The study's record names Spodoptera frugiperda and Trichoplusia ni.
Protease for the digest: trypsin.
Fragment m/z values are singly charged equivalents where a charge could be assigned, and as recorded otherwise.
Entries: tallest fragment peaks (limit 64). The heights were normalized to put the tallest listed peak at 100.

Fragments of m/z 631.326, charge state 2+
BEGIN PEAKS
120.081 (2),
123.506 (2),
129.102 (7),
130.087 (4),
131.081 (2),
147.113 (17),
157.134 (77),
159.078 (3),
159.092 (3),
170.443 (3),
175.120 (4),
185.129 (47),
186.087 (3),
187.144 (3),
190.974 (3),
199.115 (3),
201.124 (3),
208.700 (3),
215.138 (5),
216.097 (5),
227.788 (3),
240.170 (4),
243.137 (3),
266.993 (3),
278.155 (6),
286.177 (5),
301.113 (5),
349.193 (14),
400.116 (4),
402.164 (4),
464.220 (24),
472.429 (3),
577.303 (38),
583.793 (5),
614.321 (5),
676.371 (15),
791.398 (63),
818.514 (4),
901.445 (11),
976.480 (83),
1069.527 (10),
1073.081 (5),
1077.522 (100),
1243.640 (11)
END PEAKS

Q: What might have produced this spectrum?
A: ALTGQDVLDAMK
Confidence in the match: firm

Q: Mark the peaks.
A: 147.113 [y1], 278.155 [y2], 349.193 [y3], 464.220 [y4], 577.303 [y5], 676.371 [y6], 791.398 [y7], 976.480 [y9], 1077.522 [y10], 185.129 [b2], 286.177 [b3], 129.102 [y1-H2O], 130.087 [y1-NH3], 901.445 [y8-H2O], 157.134 [a2], 131.081 [internal TG-CO], 159.078 [internal TG], 186.087 [internal GQ], 187.144 [internal LT-CO], 215.138 [internal LT], 301.113 [internal GQD], 402.164 [internal TGQD]

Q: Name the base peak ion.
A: The annotation at m/z 1077.522 is y10, which stands for the last 10 residues (TGQDVLDAMK), charge 1+.

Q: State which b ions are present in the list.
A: b2 and b3.